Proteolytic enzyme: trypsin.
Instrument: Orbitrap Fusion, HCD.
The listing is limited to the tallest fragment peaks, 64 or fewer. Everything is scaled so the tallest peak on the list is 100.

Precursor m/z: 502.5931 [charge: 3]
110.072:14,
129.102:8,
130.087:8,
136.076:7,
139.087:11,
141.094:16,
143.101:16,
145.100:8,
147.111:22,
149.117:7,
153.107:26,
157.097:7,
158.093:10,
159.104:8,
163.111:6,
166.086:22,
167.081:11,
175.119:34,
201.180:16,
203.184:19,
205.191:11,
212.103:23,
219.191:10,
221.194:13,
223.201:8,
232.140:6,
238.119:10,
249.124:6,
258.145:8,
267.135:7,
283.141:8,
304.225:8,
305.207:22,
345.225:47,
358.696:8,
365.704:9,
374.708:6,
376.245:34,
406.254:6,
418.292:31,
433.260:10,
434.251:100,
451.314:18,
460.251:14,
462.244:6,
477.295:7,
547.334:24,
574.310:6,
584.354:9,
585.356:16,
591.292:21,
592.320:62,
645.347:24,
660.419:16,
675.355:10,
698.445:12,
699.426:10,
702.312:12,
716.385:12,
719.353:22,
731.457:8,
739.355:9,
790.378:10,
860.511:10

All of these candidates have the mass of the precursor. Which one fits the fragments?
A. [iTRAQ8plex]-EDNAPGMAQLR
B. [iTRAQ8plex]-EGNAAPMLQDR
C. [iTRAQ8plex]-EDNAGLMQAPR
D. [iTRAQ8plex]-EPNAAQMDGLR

Option: D; peptide: [iTRAQ8plex]-EPNAAQMDGLR.

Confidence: 99%
What each peak is:
| m/z | ion |
|---|---|
| 434.251 | b1+ |
| 345.225 | y3+ |
| 175.119 | y1+ |
| 645.347 | b3+ |
| 719.353 | y6+ |
| 591.292 | y5+ |
| 460.251 | y4+ |
| 716.385 | b4+ |
| 702.312 | y6-NH3+ |
| 790.378 | y7+ |
| 158.093 | y1-NH3+ |
| 283.141 | internal-PNA |
| 406.254 | a1+ |